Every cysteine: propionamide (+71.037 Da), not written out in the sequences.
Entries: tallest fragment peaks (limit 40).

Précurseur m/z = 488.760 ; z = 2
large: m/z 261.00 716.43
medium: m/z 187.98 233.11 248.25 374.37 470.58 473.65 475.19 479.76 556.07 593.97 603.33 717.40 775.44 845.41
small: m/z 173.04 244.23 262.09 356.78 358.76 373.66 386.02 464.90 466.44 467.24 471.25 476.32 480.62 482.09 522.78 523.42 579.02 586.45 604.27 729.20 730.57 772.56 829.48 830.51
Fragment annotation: y2 248.25; y4 475.19; y5 603.33; y6 716.43; y6 2+ 358.76; y7 845.41; b2 261.00; b3 374.37; b6 729.20; b7 830.51; a2 233.11; precursor-H2O 2+ 479.76; y4 13C 476.32; y5 13C 604.27; y6 13C 717.40
Matches:
1. MEIQNITK (firm, 99%)
Formula: C41H73N11O14S | Cleavages seen: 6 of 7 | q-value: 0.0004 | Taxon: Eubacterium maltosivorans

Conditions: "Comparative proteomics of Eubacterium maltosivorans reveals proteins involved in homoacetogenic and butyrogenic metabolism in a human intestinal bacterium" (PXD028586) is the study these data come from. Sample species: Eubacterium maltosivorans. Experimental condition: material: cells; time: late exponential phase. Enzyme used for proteolysis: trypsin. Instrument and fragmentation method: LTQ Orbitrap, CID. Fragment tolerance: 0.5 m/z.